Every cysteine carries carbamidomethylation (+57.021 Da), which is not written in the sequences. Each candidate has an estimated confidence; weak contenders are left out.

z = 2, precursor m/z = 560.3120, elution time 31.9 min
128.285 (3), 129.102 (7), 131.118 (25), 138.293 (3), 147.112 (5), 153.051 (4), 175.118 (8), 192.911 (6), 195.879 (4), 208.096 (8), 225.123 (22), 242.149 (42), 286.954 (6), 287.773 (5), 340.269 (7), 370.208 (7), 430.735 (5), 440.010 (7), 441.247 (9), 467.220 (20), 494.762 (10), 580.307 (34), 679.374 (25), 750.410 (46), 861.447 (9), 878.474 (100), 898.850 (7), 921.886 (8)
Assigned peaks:
  175.118 y1 +R
  467.220 y3 +YE
  580.307 y4 +I
  679.374 y5 +V
  750.410 y6 +A
  878.474 y7 +Q
  242.149 b2 +LQ
  370.208 b3 +Q
  441.247 b4 +A
  861.447 y7-NH3
  430.735 y7-H2O 2+
  494.762 y8-H2O 2+
  225.123 b2-NH3
Suggested sequence: LQQAVIYER, confident
PTMs: none
Chemical formula: C50H82N14O15
Theoretical neutral mass: 1118.6084 Da
Cleavages seen: 6 of 8
Organism: Homo sapiens
Order not fixed by the main ion series: L1-Q2, Y7-E8

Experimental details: Biological source: Homo sapiens. For these spectra the fragmentation method was HCD.